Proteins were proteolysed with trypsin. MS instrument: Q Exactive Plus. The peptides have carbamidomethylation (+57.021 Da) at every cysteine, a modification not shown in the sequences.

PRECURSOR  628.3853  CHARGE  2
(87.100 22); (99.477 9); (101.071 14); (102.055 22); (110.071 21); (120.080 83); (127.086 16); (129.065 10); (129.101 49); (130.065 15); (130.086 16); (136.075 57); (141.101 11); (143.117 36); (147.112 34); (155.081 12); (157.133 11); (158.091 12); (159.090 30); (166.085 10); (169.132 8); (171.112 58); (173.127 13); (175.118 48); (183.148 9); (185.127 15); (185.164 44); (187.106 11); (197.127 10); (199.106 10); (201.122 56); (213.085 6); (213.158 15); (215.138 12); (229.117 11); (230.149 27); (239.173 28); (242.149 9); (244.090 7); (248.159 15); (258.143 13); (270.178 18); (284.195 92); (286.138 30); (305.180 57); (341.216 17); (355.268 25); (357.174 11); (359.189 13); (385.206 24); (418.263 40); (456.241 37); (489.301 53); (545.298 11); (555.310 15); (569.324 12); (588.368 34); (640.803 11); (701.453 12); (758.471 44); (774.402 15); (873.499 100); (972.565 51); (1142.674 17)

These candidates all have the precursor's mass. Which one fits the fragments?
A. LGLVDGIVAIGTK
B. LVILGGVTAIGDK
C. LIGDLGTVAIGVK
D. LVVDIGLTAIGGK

A - LGLVDGIVAIGTK. b and y ions matched in the spectrum: 14 for A, 3 for B, 5 for C and 3 for D.

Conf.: 0.99
Assigned peaks:
mz,ion
129.101,y1-H2O
130.086,y1-NH3
143.117,a2
147.112,y1
157.133,internal AI-CO
171.112,b2
185.127,internal AI
185.164,internal LV-CO
213.158,internal LV
230.149,y2-H2O
242.149,internal AIG
248.159,y2
270.178,internal GLV
284.195,b3
286.138,internal DGI
305.180,y3
341.216,internal GIVA
385.206,internal GLVD
418.263,y4
489.301,y5
555.310,b6
588.368,y6
701.453,y7
758.471,y8
873.499,y9
972.565,y10
1142.674,y12